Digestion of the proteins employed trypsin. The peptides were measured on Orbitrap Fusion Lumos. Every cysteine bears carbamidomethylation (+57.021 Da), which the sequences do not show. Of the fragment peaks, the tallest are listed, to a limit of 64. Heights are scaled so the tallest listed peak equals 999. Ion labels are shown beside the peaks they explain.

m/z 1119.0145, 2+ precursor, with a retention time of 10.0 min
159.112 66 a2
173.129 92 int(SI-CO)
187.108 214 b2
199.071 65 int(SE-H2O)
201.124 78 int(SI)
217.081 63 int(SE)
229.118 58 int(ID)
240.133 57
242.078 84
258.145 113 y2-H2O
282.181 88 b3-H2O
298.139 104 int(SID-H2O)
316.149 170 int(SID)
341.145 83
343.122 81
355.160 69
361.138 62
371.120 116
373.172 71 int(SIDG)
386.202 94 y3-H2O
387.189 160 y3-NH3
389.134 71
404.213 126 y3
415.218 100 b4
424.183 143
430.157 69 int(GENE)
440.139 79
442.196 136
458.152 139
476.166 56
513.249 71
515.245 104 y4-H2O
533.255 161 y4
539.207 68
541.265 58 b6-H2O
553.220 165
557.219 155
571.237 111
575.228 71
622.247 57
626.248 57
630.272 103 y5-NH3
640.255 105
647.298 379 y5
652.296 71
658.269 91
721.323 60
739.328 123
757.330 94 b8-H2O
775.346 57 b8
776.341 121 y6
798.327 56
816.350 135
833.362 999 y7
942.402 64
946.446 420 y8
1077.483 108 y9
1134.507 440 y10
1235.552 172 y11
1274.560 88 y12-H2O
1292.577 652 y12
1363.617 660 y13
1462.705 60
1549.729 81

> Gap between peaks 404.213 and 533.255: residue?
The gap is 129.042, which matches glutamate (E), residue mass 129.043.

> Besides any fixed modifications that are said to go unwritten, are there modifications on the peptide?
No, none to report.

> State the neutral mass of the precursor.
(m/z − 1.00728) × 2 = 2236.014 Da.

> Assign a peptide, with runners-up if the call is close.
VSIDGSESVAGTGMIGENEQEK, probability 0.99

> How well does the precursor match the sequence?
The error is -0.9 ppm relative to the theoretical m/z of 1119.0155.

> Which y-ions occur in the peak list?
y3, y4, y5, y6, y7, y8, y9, y10, y11, y12 and y13.

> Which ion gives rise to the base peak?
At m/z 833.362 the ion is y7, which denotes the last 7 residues (GENEQEK), charge 1+.